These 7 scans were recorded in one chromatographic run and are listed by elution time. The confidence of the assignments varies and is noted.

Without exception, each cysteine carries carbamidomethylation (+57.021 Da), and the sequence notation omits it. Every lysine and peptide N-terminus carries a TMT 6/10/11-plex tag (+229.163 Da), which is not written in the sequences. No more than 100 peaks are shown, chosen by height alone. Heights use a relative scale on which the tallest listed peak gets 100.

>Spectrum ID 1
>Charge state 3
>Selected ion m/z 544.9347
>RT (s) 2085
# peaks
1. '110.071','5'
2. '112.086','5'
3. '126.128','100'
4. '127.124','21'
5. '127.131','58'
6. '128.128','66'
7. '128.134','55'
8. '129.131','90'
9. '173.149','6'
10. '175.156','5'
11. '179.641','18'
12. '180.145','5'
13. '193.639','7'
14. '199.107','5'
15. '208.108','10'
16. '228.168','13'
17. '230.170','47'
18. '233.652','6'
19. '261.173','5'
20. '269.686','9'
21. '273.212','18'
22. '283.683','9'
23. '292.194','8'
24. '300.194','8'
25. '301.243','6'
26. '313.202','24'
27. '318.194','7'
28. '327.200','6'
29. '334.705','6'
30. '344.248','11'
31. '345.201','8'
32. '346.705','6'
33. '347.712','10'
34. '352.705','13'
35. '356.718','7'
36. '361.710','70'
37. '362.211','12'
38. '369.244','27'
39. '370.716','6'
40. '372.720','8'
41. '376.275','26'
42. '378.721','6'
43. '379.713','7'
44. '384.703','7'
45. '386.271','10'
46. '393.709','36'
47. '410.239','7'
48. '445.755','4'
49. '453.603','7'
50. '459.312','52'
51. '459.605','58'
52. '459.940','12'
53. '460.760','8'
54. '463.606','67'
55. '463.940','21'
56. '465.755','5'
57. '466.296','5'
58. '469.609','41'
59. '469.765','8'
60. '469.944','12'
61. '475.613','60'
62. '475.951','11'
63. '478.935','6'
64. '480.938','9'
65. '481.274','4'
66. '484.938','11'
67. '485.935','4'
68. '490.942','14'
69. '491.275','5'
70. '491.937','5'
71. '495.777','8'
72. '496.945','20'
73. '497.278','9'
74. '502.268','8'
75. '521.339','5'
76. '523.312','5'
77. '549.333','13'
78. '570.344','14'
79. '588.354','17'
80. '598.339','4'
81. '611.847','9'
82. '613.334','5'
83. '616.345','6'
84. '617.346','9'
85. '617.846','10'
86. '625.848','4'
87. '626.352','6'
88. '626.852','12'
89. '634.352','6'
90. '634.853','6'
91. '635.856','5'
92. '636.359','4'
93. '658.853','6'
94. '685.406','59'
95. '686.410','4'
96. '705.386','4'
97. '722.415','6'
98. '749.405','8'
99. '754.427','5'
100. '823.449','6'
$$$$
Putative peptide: RPM(ox)SS(ph)PEM(ox)K (leaning, 75%); or RPM(ox)S(ph)SPEM(ox)K (doubtful, 15%)
The fragments leave the site open.
Marked peaks under the best match:
reporter ion	126.128
reporter ion	129.131
reporter ion	128.128
y4-CH4SO	685.406
reporter ion	127.131
reporter ion	128.134
y2-CH4SO	459.312
cleaved tag	230.170
b5-H3PO4 2+	393.709
y1	376.275
reporter ion	127.124
y3-CH4SO	588.354
b1	386.271
y4	749.405
b1 2+	193.639
b2-NH3 2+	233.652
b2-NH3	466.296
R-NH3 immonium	112.086
b3-NH3	613.334
y2	523.312
y4-CH4SO isotope	686.410

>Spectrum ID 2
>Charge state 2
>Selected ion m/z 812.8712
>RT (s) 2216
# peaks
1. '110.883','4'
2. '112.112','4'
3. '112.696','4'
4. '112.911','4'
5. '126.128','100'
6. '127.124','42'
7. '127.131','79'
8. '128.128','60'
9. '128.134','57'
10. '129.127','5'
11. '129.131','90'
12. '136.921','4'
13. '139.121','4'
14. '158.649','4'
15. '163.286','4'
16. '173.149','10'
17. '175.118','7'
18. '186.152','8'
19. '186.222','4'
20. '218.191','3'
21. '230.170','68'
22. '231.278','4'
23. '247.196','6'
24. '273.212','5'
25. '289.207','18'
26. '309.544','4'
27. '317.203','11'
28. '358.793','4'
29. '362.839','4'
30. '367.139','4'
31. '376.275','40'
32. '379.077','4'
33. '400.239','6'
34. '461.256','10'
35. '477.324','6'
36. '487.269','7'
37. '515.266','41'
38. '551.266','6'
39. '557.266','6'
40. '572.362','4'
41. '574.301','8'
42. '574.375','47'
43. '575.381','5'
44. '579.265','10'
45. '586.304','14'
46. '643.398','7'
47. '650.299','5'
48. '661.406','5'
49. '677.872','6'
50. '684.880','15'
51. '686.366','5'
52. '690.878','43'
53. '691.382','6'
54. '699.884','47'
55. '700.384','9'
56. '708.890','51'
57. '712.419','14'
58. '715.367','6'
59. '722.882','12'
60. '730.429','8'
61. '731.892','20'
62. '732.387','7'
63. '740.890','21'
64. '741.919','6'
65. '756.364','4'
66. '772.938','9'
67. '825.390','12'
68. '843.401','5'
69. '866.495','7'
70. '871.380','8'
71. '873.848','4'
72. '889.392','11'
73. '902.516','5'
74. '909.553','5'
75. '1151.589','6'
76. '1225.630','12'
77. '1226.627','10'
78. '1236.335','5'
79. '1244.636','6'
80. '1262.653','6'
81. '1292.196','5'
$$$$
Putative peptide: SM(ox)DAM(ox)S(ph)SPTK (leaning, 65%); or SM(ox)DAM(ox)SS(ph)PTK (doubtful, 35%)
The fragments leave the site open.
Marked peaks under the best match:
reporter ion	126.128
reporter ion	129.131
reporter ion	127.131
cleaved tag	230.170
reporter ion	128.128
reporter ion	128.134
y3	574.375
reporter ion	127.124
b3-CH4SO	515.266
y1	376.275
a1	289.207
b4-CH4SO	586.304
b1	317.203
b3	579.265
y5-H3PO4	730.429
y4-H2O	643.398
a3	551.266
b2-CH4SO	400.239
y2	477.324
reporter ion	129.127
b4	650.299
y4	661.406
y3 isotope	575.381

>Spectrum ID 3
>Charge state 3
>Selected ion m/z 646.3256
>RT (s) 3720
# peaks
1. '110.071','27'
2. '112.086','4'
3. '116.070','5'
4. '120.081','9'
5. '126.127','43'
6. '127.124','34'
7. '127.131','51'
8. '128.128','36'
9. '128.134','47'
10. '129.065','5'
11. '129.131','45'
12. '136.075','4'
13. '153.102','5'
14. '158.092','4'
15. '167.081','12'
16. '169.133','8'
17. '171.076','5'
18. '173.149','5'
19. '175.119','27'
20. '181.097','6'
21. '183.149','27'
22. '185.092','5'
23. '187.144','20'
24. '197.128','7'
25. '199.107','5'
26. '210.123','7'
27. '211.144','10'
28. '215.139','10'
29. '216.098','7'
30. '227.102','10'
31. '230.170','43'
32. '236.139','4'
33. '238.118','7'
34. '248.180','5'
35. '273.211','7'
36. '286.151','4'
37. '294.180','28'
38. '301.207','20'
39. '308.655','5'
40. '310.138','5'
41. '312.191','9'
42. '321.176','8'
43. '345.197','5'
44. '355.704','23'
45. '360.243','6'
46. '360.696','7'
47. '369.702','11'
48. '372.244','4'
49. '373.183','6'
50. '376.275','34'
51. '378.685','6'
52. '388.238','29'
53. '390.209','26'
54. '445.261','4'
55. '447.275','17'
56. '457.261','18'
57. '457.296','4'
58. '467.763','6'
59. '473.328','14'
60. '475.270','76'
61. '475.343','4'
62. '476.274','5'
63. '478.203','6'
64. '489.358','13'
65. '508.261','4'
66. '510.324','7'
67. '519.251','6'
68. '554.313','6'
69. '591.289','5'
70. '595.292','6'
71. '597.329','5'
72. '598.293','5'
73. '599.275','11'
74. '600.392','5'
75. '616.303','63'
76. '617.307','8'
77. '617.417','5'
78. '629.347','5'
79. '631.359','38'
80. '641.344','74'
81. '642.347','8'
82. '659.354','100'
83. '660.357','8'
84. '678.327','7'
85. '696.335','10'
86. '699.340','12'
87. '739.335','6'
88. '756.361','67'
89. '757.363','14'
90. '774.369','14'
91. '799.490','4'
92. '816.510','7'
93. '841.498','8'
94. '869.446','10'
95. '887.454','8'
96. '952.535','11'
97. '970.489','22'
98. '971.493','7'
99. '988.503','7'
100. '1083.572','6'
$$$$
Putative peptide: ASSPSPLTIGT(ph)PESQR (fairly confident, 90%); or ASSPSPLT(ph)IGTPESQR (doubtful, 5%)
The fragments leave the site open.
Marked peaks under the best match:
b5	659.354
b3	475.270
b5-H2O	641.344
y7-H3PO4	756.361
y5	616.303
reporter ion	127.131
reporter ion	128.134
reporter ion	129.131
cleaved tag	230.170
reporter ion	126.127
a5	631.359
reporter ion	128.128
reporter ion	127.124
b2	388.238
internal PLT-H2O	294.180
y1	175.119
internal PL-CO	183.149
y3	390.209
y9-H3PO4	970.489
b1	301.207
internal LT-CO	187.144
b3-H2O	457.261
a3	447.275
y7-H3PO4 isotope	757.363
y6-H3PO4	699.340
internal SP-H2O	167.081
b8-H2O	952.535
y5-NH3	599.275
internal LT	215.139
internal PL	211.144
y8-H3PO4	869.446
internal PE	227.102
internal PLT	312.191
b5-H2O isotope	642.347
y5 isotope	617.307
b5 isotope	660.357
internal LT-H2O	197.128
y9-H3PO4 isotope	971.493
a1	273.211
internal SQ	216.098
y7-H3PO4 2+	378.685
y10-H3PO4	1083.572
y4	519.251
y3-NH3	373.183
a2	360.243
b4-H2O	554.313
y5-H2O	598.293
y5 2+	308.655
internal SP	185.092
b3 isotope	476.274
internal PE-CO	199.107
y1-NH3	158.092
y2-NH3	286.151
R-NH3 immonium	112.086

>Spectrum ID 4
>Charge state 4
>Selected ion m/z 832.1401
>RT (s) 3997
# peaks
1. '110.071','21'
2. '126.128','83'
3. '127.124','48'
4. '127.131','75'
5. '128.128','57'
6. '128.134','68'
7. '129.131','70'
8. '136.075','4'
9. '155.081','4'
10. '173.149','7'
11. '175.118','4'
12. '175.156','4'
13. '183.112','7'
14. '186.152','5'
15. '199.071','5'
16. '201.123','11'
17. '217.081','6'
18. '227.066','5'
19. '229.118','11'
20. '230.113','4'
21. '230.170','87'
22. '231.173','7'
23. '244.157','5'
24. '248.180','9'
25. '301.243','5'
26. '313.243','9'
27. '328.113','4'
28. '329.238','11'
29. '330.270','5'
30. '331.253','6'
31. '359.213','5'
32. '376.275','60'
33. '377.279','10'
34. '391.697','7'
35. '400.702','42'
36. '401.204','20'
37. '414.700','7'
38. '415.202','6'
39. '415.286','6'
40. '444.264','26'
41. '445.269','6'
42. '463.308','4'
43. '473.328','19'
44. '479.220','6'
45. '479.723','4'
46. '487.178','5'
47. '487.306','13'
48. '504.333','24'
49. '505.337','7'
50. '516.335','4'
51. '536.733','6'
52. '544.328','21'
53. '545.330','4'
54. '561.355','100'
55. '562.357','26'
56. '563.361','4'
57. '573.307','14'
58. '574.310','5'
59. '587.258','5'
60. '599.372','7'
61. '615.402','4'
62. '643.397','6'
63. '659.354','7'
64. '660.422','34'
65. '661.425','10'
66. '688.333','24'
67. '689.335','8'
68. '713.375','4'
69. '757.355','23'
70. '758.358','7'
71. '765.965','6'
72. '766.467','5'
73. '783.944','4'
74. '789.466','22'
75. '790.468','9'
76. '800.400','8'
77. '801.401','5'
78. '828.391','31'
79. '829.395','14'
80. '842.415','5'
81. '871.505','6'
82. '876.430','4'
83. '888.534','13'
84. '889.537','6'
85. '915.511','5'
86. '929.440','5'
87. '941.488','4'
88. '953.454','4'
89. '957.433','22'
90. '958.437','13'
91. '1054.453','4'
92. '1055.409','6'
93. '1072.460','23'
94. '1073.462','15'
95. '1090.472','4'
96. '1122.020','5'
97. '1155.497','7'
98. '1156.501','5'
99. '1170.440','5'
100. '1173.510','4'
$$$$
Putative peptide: VDEDS(ph)AEDTQS(ph)NDGKEVVEVGQK (confident, 98%)
Marked peaks:
y3	561.355
cleaved tag	230.170
reporter ion	126.128
reporter ion	127.131
reporter ion	129.131
reporter ion	128.134
y1	376.275
reporter ion	128.128
reporter ion	127.124
y4	660.422
b6-H3PO4	828.391
b2	444.264
y3 isotope	562.357
y2	504.333
b4	688.333
b8-H3PO4	1072.460
b5-H3PO4	757.355
b7-H3PO4	957.433
y5	789.466
y3-NH3	544.328
b8-H3PO4 isotope	1073.462
b3	573.307
b6-H3PO4 isotope	829.395
b7-H3PO4 isotope	958.437
y6	888.534
y2-NH3	487.306
b1	329.238
internal EV-CO	201.123
internal EV	229.118
y1 isotope	377.279
y4 isotope	661.425
y5 isotope	790.468
b4 isotope	689.335
b5-H3PO4 isotope	758.358
y2 isotope	505.337
cleaved tag isotope	231.173
internal DGKE	659.354
y4-NH3	643.397
y6-NH3	871.505
b7	1055.409
y6 isotope	889.537
y10 2+	765.965
b2 isotope	445.269
internal GK	415.286
internal DT	217.081
b3 isotope	574.310
y10 2+ isotope	766.467
b8	1170.440
y2-NH3 2+	244.157
internal DT-H2O	199.071
a1	301.243
b9-H3PO4	1173.510
y3 2nd isotope	563.361
y3-NH3 isotope	545.330
internal TQ	230.113

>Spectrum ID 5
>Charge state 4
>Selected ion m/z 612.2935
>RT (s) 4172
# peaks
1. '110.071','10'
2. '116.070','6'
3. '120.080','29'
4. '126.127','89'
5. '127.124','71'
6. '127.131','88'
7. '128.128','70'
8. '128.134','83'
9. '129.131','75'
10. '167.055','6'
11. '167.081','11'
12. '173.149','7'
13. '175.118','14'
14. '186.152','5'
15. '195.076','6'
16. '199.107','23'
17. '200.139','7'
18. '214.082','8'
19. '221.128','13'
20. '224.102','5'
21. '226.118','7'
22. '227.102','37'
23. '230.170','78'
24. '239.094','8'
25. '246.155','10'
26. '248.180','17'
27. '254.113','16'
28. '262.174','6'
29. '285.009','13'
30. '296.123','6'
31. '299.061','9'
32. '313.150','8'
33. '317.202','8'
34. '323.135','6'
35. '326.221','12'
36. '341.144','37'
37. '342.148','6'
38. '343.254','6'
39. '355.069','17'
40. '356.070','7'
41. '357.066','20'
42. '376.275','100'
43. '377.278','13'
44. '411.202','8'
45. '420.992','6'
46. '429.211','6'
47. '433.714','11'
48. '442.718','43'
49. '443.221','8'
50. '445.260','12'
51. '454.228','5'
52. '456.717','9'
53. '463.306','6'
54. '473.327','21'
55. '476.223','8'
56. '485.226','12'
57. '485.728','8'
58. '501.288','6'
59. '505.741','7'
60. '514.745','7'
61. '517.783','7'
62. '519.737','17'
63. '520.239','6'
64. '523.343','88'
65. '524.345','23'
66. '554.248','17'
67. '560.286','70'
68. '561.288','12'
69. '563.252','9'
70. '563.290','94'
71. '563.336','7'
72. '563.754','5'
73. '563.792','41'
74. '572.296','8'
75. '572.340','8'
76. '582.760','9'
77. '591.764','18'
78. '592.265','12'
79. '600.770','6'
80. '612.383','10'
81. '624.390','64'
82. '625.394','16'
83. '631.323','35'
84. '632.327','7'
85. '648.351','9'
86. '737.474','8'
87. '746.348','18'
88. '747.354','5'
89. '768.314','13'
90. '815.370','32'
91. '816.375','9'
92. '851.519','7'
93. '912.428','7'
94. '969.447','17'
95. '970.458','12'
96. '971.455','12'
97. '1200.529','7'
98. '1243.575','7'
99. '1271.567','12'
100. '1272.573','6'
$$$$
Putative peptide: SQDADS(ph)PGSSGAPENLTFK (confident, 99%)
Marked peaks:
y1	376.275
reporter ion	126.127
reporter ion	127.131
y2	523.343
reporter ion	128.134
cleaved tag	230.170
reporter ion	129.131
reporter ion	127.124
b3	560.286
reporter ion	128.128
y3	624.390
internal PEN	341.144
b4	631.323
b6-H3PO4	815.370
F immonium	120.080
y2 isotope	524.345
b5	746.348
b8-H3PO4	969.447
y3 isotope	625.394
y1 isotope	377.278
b12-H3PO4	1271.567
b2	445.260
b8-H3PO4 isotope	970.458
b8-H3PO4 2nd isotope	971.455
b3 isotope	561.288
b6-H3PO4 isotope	816.375
b1	317.202
y4	737.474
internal SGAP	313.150
b7-H3PO4	912.428
b11-H3PO4	1200.529
internal GAP	226.118
b4 isotope	632.327
y5	851.519
internal PEN-H2O	323.135
internal PEN isotope	342.148
b12-H3PO4 isotope	1272.573
y2 2+	262.174
b5 isotope	747.354
internal PENL	454.228

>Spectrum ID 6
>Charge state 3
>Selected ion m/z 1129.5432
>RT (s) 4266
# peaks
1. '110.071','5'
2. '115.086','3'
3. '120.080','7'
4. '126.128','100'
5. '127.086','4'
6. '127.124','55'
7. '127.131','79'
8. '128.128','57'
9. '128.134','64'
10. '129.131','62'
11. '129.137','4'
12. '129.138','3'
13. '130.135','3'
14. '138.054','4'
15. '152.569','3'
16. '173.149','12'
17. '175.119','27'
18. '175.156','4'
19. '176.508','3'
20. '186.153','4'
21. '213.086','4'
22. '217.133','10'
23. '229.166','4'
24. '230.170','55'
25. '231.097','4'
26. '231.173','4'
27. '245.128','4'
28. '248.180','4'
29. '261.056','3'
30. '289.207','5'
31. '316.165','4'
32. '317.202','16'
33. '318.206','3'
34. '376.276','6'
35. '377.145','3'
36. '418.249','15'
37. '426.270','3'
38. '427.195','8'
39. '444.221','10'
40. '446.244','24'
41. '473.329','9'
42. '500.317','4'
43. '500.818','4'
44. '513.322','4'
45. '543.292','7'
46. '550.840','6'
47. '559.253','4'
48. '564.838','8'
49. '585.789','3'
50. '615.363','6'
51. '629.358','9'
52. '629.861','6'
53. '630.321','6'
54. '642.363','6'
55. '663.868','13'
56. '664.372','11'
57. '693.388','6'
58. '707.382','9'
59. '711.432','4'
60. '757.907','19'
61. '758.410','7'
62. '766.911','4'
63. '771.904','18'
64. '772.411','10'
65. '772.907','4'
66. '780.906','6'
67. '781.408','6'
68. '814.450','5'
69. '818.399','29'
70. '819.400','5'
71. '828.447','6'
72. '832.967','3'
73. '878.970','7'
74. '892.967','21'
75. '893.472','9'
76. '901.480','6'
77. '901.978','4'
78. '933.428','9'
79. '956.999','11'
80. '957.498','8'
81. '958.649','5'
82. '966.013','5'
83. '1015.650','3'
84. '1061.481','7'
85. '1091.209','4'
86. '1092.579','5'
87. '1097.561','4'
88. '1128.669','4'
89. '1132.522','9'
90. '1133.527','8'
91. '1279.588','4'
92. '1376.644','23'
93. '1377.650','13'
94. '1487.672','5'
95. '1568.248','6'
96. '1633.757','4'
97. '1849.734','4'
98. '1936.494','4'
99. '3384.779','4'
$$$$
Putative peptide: SEPVKEES(ph)SELEQPFAQDTSSVGPDR (fairly confident, 90%); or SEPVKEESS(ph)ELEQPFAQDTSSVGPDR (doubtful, 5%)
The fragments leave the site open.
Marked peaks under the best match:
reporter ion	126.128
reporter ion	127.131
reporter ion	128.134
reporter ion	129.131
reporter ion	128.128
reporter ion	127.124
cleaved tag	230.170
y8	818.399
y1	175.119
b2	446.244
y13	1376.644
b12-H3PO4 2+	892.967
b10-H3PO4 2+	771.904
b1	317.202
a2	418.249
b8-H3PO4 2+	663.868
y13 isotope	1377.650
b13-H3PO4 2+	956.999
b8-H3PO4 2+ isotope	664.372
y4	444.221
b10-H3PO4 2+ isotope	772.411
internal PF-CO	217.133
y9	933.428
b12-H3PO4 2+ isotope	893.472
b7 2+	629.358
y11	1132.522
b9-H3PO4 2+	707.382
b6 2+	564.838
y4-NH3	427.195
y11 isotope	1133.527
b13-H3PO4 2+ isotope	957.498
y10	1061.481
F immonium	120.080
b3	543.292
b11-H3PO4 2+	828.447
b4	642.363
y6	630.321
b7 2+ isotope	629.861
a1	289.207
y8 isotope	819.400
y14-NH3	1487.672
b5 2+	500.317
b5 2+ isotope	500.818
cleaved tag isotope	231.173
reporter ion	129.137
y12	1279.588
internal PF	245.128
internal PFAQD	559.253
b10-H3PO4 2+ 2nd isotope	772.907
y15	1633.757
internal PFA	316.165
internal PD	213.086
reporter ion	129.138
b1 isotope	318.206
reporter ion	130.135

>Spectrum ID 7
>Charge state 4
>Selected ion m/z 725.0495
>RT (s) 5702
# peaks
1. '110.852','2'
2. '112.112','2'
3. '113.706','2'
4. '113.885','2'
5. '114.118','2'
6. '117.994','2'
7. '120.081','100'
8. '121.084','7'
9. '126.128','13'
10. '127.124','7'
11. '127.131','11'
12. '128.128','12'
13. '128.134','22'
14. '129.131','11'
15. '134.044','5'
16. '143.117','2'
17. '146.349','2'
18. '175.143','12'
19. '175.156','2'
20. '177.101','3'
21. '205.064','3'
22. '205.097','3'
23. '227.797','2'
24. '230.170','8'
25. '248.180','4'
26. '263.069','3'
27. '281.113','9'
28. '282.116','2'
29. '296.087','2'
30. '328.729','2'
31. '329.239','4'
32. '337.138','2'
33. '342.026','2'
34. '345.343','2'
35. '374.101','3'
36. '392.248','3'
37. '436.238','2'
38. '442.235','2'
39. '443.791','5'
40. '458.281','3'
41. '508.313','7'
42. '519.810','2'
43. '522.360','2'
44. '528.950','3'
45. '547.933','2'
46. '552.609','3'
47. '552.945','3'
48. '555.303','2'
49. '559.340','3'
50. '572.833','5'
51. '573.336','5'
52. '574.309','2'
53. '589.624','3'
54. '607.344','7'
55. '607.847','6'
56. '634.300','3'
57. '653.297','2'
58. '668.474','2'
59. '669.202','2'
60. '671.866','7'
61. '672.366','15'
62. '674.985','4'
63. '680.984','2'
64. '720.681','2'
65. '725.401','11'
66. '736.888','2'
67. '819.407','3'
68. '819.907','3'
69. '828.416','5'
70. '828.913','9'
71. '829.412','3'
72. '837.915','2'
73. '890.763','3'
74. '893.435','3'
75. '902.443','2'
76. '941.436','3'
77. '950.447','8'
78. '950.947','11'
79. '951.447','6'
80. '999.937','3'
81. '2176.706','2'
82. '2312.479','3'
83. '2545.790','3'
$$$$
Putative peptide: VEAKEES(ph)EES(ph)DEDM(ox)GFGLFD (fairly confident, 90%)
Marked peaks:
F immonium	120.081
reporter ion	128.134
reporter ion	126.128
reporter ion	128.128
reporter ion	127.131
reporter ion	129.131
y2	281.113
cleaved tag	230.170
F immonium isotope	121.084
reporter ion	127.124
b8-H3PO4 2+	671.866
b5 2+	508.313
b7-H3PO4 2+	607.344
b7-H3PO4 2+ isotope	607.847
b6 2+ isotope	573.336
b4 2+	443.791
y1	134.044
b6 2+	572.833
b1	329.239
internal GF	205.097
internal DM(ox)	263.069
internal M(ox)G	205.064
b2	458.281
internal GF-CO	177.101
y2 isotope	282.116

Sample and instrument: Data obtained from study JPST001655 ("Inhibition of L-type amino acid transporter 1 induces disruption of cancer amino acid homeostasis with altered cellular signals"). This one is from Homo sapiens. Tryptic phosphopeptides enriched by Fe(III)-IMAC, TMT 10-plex labeled, mixed, high pH C18 fractionated; nano LC-MS/MS on Q Exactive, MS2-based TMT quantitation. Sample conditions: material: biliary tract cancer cells; strain: KKU-100; time: 15 min; extract: Fe(III)-IMAC phosphopeptide enrichment. The protease used was trypsin. Instrument = Q Exactive.